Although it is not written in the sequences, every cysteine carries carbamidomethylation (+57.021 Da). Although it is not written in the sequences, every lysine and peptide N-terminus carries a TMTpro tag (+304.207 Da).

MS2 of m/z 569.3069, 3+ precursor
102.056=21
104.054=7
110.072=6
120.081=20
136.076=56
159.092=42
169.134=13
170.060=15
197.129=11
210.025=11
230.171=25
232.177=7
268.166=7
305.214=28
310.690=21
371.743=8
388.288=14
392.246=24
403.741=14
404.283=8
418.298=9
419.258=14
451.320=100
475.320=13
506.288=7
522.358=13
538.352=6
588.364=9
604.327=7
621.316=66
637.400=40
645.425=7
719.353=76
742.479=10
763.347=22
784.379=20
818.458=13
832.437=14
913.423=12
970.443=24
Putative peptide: NSDYEGVWK
Assignment confidence: 99%
Formula: C65[13C]14H118N14[15N]4O23
Precursor error: +1.2 ppm
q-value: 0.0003
Measured neutral mass: 1704.899 Da
Order not shown by the fragments: none
What each peak is: y1 (451.320), b3 (621.316), immonium Y (136.076), immonium W (159.092), y2 (637.400), tag ion (305.214), b6 (970.443), immonium E (102.056), y2-NH3 2+ (310.690), b4 (784.379), b1 (419.258), b5 (913.423), b2 (506.288)

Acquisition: Species of origin: Arabidopsis thaliana. The peptides come from proteins digested with trypsin. Tandem mass spectra were obtained on Q Exactive HF by means of HCD fragmentation.